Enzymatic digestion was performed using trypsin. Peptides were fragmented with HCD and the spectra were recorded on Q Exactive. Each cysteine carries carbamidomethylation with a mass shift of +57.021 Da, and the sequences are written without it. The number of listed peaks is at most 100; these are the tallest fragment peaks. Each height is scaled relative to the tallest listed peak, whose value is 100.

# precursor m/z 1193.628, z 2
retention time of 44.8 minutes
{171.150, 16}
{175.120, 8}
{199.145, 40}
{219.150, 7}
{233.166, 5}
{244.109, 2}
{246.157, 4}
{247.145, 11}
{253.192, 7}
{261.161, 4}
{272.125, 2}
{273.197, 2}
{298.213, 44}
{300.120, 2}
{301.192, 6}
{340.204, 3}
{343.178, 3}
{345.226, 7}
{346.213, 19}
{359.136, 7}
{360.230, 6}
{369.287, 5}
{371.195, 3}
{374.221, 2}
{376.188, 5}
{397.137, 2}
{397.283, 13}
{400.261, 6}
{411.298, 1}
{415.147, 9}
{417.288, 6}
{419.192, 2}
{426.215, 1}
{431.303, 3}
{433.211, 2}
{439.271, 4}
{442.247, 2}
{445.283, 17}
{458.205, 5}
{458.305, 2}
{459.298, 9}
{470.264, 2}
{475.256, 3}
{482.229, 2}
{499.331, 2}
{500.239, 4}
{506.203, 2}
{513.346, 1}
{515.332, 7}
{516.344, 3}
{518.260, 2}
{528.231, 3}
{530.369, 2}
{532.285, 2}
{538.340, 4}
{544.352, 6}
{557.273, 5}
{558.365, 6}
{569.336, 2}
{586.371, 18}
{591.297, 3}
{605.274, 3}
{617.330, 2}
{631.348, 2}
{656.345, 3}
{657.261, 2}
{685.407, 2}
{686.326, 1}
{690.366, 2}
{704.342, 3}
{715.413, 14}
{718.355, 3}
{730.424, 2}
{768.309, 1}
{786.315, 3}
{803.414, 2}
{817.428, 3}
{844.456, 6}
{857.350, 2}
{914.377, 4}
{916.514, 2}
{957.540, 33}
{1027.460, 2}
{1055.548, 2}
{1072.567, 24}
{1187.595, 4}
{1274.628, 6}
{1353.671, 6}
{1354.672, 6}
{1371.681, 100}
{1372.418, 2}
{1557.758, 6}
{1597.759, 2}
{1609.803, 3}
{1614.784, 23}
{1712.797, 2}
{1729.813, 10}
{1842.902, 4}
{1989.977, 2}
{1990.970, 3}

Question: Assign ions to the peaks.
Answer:
171.150 → a2
175.120 → y1
199.145 → b2
219.150 → internal-VF-CO
233.166 → internal-FI-CO
244.109 → internal-GW
246.157 → y2
247.145 → internal-VF
261.161 → internal-FI
298.213 → b3
300.120 → internal-PSD
345.226 → y3
346.213 → internal-VVF
359.136 → internal-DGW
360.230 → internal-VFI
369.287 → a4
371.195 → internal-EAGI
376.188 → internal-FID
397.283 → b4
415.147 → internal-PSDD
433.211 → internal-FIDG
445.283 → internal-VVVF
459.298 → internal-VVFI
475.256 → internal-VFID
515.332 → y5
528.231 → internal-PSDDI
544.352 → b5
586.371 → y6
715.413 → y7
844.456 → y8
957.540 → y9
1055.548 → y10-NH3
1072.567 → y10
1187.595 → y11
1274.628 → y12
1353.671 → y13-H2O
1354.672 → y13-H2O M+1
1371.681 → y13
1557.758 → y14
1597.759 → y15-NH3
1614.784 → y15
1712.797 → y16-NH3
1729.813 → y16
1842.902 → y17
1989.977 → y18
1990.970 → y18 M+1

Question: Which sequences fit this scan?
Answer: VVVVFIDGWPSDDIEEAGIVAR
P(correct): 0.99